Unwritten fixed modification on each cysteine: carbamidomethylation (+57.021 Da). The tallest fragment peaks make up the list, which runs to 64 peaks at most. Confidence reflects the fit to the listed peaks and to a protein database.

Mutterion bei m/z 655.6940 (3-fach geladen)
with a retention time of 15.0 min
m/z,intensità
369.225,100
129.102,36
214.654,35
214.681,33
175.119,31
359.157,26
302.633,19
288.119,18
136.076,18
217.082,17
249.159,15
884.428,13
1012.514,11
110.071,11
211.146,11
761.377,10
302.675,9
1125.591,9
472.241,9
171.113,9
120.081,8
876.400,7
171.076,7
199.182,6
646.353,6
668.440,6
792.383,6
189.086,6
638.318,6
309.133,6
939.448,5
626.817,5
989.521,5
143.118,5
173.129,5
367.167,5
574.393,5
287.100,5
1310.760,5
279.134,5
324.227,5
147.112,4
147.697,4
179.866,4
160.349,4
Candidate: SEAAIIKPISSRPMDPPR, 0.90
PTMs: none | Theoretical neutral mass: 1964.0513 Da | Protein match: Glabrous enhancer-binding protein-like DBD domain-containing protein (LOC100839453, I1IQM5) | Residues: 148-165 | Species: Brachypodium distachyon | Observed mass: 1964.060 Da
Peak annotations:
175.119  y1
189.086  a2
217.082  b2
288.119  b3
359.157  b4
369.225  y3
472.241  b5

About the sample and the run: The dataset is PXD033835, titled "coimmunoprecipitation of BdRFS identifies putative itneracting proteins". This sample is of Brachypodium distachyon origin. Sample details: material: leaf; health: healthy; extract: co-immunoprecipitation eluate, in-gel trypsin digest. The proteins underwent trypsin digestion. Mass spectrometer: Q Exactive HF. Fragmentation method: HCD.